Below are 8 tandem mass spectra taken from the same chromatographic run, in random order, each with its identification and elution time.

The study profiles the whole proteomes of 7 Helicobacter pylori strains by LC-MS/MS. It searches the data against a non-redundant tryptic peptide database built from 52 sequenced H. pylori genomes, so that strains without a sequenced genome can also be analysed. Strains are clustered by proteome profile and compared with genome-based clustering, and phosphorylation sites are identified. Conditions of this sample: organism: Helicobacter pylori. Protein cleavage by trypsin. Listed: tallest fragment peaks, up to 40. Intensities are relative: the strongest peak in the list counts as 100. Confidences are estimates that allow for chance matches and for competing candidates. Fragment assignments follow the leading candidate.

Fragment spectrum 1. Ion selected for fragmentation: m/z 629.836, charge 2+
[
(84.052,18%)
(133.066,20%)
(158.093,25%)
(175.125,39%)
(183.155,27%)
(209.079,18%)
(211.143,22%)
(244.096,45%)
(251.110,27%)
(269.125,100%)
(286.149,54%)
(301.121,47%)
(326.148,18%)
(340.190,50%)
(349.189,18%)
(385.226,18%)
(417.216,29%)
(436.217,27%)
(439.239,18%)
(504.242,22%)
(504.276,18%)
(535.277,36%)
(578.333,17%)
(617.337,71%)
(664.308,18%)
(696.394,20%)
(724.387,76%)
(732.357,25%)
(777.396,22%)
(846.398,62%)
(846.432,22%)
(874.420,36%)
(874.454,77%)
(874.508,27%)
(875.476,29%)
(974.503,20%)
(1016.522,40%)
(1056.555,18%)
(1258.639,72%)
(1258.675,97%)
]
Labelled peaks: y3 349.189, y4 436.217, y5 535.277, y6 664.308, y7 777.396, y8 874.454, b2 286.149, b3 385.226, b6 724.387, y1-NH3 158.093, b2-NH3 269.125, b5-NH3 578.333, a6 696.394
Call: ERVPLEVSSSR
Certainty: 99%
Elution time: 37.8 minutes

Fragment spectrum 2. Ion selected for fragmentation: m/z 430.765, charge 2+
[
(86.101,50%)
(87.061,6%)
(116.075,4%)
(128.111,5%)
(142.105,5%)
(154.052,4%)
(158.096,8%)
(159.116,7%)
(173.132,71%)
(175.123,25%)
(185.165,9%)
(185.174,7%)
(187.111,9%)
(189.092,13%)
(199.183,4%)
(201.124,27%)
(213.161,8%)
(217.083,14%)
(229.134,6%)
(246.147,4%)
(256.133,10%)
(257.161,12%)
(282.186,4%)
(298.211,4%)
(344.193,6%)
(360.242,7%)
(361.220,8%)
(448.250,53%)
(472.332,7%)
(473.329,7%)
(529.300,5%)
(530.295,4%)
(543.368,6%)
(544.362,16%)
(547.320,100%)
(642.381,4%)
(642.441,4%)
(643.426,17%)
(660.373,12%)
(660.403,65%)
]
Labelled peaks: y3 361.220, y4 448.250, y5 547.320, y6 660.403, b2 201.124, y2-NH3 257.161, y3-NH3 344.193, y5-NH3 530.295, internal IV-CO 185.165, internal IV 213.161
Call: SLIVSSVR
Certainty: 99%
Elution time: 62.6 minutes

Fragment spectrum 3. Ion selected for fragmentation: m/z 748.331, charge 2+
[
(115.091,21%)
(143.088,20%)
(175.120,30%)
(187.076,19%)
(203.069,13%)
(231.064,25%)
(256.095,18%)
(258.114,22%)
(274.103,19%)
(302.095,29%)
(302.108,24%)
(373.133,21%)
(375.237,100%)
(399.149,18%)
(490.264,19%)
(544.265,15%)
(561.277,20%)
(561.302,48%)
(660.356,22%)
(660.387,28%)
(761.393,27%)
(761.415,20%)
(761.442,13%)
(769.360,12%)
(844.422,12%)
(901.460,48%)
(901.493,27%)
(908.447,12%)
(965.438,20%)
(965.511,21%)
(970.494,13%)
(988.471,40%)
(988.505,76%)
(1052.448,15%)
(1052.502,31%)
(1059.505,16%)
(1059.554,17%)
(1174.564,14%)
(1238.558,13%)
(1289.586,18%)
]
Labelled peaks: y1 175.120, y3 375.237, y4 490.264, y5 561.302, y6 660.356, y7 761.415, y8 908.447, y10 1052.502, y12 1238.558, b4 373.133, y5-NH3 544.265, y10-CH4SO 988.505, y12-CH4SO 1174.564, internal DAS-H2O 256.095, internal DAS 274.103
Call: AADDASGM(ox)TVADSLR
Certainty: 99%
Elution time: 69.8 minutes

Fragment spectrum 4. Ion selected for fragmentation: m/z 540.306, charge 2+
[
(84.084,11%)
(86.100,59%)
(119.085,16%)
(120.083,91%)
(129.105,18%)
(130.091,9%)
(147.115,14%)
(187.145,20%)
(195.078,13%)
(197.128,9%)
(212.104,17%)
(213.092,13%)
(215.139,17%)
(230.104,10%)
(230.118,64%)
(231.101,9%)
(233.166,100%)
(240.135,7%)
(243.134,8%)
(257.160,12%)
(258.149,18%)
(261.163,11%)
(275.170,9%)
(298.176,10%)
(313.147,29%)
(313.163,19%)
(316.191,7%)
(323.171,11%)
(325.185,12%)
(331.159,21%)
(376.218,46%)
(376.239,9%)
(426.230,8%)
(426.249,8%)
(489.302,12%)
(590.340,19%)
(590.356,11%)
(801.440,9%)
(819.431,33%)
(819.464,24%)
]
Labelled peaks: y1 147.115, y2 275.170, y3 376.218, y4 489.302, y5 590.356, y7 819.464, b2 261.163, y1-H2O 129.105, y2-H2O 257.160, y2-NH3 258.149, y7-H2O 801.440, a2 233.166, internal IT-CO 187.145, internal IT-H2O 197.128, internal IT 215.139, internal TIT 316.191, imm. L/I 86.100, imm. F 120.083
Call: FITQTITQK
Certainty: 99%
Elution time: 66.8 minutes

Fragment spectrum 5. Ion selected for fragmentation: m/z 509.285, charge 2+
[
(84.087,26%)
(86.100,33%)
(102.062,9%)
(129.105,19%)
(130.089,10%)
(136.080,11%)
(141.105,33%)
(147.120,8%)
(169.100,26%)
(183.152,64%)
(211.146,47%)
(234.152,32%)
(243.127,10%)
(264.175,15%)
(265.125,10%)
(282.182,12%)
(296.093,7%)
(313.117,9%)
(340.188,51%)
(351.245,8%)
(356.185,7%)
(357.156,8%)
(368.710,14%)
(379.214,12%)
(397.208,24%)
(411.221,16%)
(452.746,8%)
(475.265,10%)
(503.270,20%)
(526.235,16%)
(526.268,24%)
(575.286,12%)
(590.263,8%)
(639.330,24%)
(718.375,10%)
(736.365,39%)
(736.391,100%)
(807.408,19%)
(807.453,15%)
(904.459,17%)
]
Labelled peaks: y3 397.208, y5 639.330, y6 736.391, y8^2+ 452.746, b2 211.146, b3 282.182, y6-H2O 718.375, b3-H2O 264.175, a2 183.152, internal PLE 340.188
Call: IPAPLEYSK
Certainty: 98%
Elution time: 88.4 minutes

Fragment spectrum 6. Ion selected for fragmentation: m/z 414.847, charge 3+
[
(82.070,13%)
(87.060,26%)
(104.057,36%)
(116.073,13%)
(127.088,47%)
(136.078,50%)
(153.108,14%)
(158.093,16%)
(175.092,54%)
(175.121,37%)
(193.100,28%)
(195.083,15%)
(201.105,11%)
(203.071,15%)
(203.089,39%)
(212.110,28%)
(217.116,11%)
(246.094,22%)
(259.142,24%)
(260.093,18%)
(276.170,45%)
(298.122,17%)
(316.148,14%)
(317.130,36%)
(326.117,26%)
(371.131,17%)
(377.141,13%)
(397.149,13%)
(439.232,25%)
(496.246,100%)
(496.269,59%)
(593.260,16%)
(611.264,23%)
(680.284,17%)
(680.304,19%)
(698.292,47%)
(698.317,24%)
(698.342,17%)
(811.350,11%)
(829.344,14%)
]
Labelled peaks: y1 175.121, y2 276.170, y3 439.232, y4 496.246, y6 698.317, y7 829.344, b2 203.089, b3 317.130, y1-NH3 158.093, y2-NH3 259.142, y5-H2O 593.260, y6-H2O 680.304, y7-H2O 811.350, b4-NH3 397.149, a2 175.092, internal MN 246.094, imm. Y 136.078
Call: AMNPMSDGYTR
Certainty: 99%
Elution time: 65.6 minutes

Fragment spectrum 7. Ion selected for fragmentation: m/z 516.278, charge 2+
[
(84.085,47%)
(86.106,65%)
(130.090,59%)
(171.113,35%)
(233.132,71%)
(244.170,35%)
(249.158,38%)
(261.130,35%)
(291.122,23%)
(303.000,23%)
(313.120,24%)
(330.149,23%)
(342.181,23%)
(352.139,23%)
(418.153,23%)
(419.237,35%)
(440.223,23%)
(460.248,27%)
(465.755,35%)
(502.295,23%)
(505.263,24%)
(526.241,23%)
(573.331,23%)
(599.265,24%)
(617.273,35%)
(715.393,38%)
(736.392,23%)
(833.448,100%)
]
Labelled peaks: y4 460.248, y5 573.331, y6 736.392, y7 833.448, y8^2+ 465.755, a2 171.113
Call: TPPYLQNAK
Certainty: 99%
Elution time: 35.3 minutes

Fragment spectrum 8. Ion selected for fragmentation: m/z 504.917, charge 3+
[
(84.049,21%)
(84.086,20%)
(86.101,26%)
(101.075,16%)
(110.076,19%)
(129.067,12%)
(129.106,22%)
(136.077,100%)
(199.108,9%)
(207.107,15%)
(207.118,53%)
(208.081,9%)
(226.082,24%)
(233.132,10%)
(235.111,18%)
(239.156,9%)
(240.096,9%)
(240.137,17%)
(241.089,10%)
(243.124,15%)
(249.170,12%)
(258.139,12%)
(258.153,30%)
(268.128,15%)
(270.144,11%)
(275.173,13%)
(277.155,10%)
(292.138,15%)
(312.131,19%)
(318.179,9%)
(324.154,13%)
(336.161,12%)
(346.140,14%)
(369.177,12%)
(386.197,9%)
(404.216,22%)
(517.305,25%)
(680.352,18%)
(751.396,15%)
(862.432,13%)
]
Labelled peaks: y2 275.173, y3 404.216, y4 517.305, y5 680.352, y6 751.396, b2 235.111, y3-H2O 386.197, b3-NH3 346.140, internal PTA 270.144, imm. Y 136.077
Call: AYQNSPTAYLEQK
Certainty: 99%
Elution time: 107.3 minutes